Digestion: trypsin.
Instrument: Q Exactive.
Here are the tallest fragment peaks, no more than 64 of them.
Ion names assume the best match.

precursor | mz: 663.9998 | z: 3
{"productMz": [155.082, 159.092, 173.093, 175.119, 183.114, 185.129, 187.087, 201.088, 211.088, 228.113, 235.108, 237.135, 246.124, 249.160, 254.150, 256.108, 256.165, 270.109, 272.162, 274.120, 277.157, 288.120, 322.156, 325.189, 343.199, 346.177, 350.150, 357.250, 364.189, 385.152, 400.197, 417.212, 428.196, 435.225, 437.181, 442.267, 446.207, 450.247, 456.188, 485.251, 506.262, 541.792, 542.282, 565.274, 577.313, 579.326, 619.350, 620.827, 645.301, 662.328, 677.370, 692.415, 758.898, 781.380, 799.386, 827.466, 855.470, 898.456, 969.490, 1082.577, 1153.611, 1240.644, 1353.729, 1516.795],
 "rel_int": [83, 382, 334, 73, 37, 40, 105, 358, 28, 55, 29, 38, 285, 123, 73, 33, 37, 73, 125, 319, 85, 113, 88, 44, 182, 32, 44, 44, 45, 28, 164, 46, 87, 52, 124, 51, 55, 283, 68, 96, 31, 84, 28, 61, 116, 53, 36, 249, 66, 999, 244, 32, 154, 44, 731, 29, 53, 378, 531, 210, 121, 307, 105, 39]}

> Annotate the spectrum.
175.119 y1, 450.247 y3, 565.274 y4, 662.328 y5, 799.386 y6, 400.197 y6++, 898.456 y7, 969.490 y8, 485.251 y8++, 1082.577 y9, 541.792 y9++, 1153.611 y10, 577.313 y10++, 1240.644 y11, 620.827 y11++, 1353.729 y12, 677.370 y12++, 1516.795 y13, 758.898 y13++, 201.088 b2, 288.120 b3, 645.301 y5-NH3, 781.380 y6-H2O, 270.109 b3-H2O, 456.188 b4-H2O, 173.093 a2, 185.129 int. AL, 237.135 int. VH, 246.124 int. SW-CO, 249.160 int. YL-CO, 254.150 int. LSA-H2O, 256.108 int. SW-H2O, 256.165 int. ALA, 272.162 int. LSA, 274.120 int. SW, 277.157 int. YL, 322.156 int. WY-CO, 343.199 int. SALA, 346.177 int. YLS-H2O, 350.150 int. WY, 364.189 int. YLS, 435.225 int. YLSA, 437.181 int. SWY, 159.092 imm W

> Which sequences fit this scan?
1) AESWYLSALAVHPDFQR [99%]

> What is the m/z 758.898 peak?
m/z 758.898 is assigned as y13++, that is, the last 13 residues (YLSALAVHPDFQR), charge 2+.

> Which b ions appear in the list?
b2 and b3.

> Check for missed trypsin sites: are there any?
None.

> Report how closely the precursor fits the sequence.
Error +1.6 ppm vs. calculated m/z 663.9988.